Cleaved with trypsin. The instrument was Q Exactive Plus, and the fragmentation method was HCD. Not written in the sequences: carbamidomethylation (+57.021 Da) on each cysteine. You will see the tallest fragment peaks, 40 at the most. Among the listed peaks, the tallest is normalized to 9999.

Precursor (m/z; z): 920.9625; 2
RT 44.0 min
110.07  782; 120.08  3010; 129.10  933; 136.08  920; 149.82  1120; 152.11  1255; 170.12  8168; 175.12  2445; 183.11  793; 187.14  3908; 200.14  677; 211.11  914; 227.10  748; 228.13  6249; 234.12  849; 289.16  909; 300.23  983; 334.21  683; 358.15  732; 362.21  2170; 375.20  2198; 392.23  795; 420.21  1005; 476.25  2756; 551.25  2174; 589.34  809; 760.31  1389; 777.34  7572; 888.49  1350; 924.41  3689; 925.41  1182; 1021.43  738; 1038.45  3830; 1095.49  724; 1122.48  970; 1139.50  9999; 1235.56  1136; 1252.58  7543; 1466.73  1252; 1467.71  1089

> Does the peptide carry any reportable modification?
Yes - hydroxyisobutyrylation on K4.

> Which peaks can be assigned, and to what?
175.12: y1
289.16: y2
420.21: y3
551.25: y4
777.34: y6
924.41: y7
1038.45: y8
1139.50: y9
1252.58: y10
1466.73: y11
228.13: b2
375.20: b3
589.34: b4
760.31: y6-NH3
1021.43: y8-NH3
1122.48: y9-NH3
1235.56: y10-NH3
211.11: b2-NH3
200.14: a2
227.10: PE internal
334.21: FK[hydroxyisobutyryl]-CO internal
358.15: PEM internal
362.21: FK[hydroxyisobutyryl] internal
476.25: NFK[hydroxyisobutyryl] internal
120.08: imm. F

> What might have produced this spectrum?
  INFK[hydroxyisobutyryl]LTNFPEMMNR: 90%

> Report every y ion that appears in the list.
y1, y2, y3, y4, y6, y7, y8, y9, y10 and y11.